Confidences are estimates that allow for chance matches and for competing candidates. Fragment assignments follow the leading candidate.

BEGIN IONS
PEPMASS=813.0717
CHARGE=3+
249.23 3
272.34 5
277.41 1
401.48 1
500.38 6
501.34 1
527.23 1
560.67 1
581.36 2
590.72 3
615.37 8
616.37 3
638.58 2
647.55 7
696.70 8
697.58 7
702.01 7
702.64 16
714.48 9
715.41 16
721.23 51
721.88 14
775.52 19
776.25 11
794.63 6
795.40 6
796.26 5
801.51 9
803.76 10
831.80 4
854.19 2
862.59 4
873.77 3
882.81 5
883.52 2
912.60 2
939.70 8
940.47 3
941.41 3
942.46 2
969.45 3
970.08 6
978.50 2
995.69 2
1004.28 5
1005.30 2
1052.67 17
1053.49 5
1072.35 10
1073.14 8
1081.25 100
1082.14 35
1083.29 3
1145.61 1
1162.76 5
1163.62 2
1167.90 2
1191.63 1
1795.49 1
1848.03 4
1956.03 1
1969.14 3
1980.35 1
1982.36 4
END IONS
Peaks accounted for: 272.34 [y2+] | 500.38 [y4+] | 615.37 [y5+] | 714.48 [y6+] | 590.72 [y10++] | 647.55 [y11++] | 882.81 [y15++] | 939.70 [y16++] | 1004.28 [y17++] | 1052.67 [y18++] | 1081.25 [y19++] | 721.23 [y19+++] | 862.59 [b15++] | 969.45 [b17++] | 1072.35 [y19-H2O++] | 715.41 [y19-H2O+++] | 249.23 [a2+] | 775.52 [y20+++ or a7+] | 501.34 [y4+ iso1] | 616.37 [y5+ iso1]
Ranked matches:
1. LYGPENEELVNHTNLVDVEPR, probability 99%
Chemical formula: C106H165N29O37
Theoretical neutral mass: 2436.1921 Da
Mass error: +0.5 ppm
Matched intensity: 56%
Bond coverage: 11 of 20
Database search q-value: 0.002
From protein: NAD(P)H-quinone oxidoreductase chain 4-1 (ndhD1, P32421)
Position in protein: 440-460
Taxon: Synechocystis sp.
Observed mass: 2436.193 Da
Termini: one end was not made by the enzyme

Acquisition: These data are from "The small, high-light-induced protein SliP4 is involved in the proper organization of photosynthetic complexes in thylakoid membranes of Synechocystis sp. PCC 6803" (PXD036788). The biological material was derived from Synechocystis sp. PCC 6803. The peptides come from proteins digested with trypsin. The experiment used LTQ Orbitrap Velos as its mass spectrometer. Fragment tolerance: 0.5 m/z.